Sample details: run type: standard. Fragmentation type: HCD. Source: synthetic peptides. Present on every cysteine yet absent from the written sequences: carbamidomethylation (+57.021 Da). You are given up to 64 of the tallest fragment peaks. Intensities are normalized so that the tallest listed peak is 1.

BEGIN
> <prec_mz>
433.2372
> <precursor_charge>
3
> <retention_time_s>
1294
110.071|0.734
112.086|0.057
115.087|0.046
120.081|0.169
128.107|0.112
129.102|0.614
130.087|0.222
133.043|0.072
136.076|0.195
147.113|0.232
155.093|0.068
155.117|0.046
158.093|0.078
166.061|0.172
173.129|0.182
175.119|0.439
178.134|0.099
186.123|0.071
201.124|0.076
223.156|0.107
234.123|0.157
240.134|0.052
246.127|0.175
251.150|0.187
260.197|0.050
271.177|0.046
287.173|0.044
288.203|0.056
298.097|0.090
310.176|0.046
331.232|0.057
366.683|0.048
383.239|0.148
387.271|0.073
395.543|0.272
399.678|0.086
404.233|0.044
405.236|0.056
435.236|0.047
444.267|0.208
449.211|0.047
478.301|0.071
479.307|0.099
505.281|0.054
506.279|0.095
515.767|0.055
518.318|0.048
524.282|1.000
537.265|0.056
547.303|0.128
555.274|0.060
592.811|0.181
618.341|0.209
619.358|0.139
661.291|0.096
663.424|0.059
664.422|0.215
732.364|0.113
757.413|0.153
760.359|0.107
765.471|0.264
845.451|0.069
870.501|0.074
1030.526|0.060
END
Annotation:
110.071	immonium H
112.086	immonium R-NH3
133.043	immonium C(cam)
158.093	y_1-NH3
175.119	y_1
223.156	a_2
251.150	b_2
271.177	y_2-NH3
288.203	y_2
298.097	int. HC
387.271	y_3
395.543	y_9(3+)
444.267	y_7(2+)
515.767	y_8-NH3(2+)
524.282	y_8(2+)
547.303	y_4
592.811	y_9(2+)
618.341	y_5
757.413	y_6-NH3
870.501	y_7-NH3
1030.526	y_8-NH3
Best hit: LHCLRACVIR
Estimated confidence: 99%
Mods: only the fixed ones
Chemical formula: C54H96N20O13S2
Calculated monoisotopic mass: 1296.6907 Da
Mass error: -0.7 ppm
Residues whose order the peaks leave open: L4-R5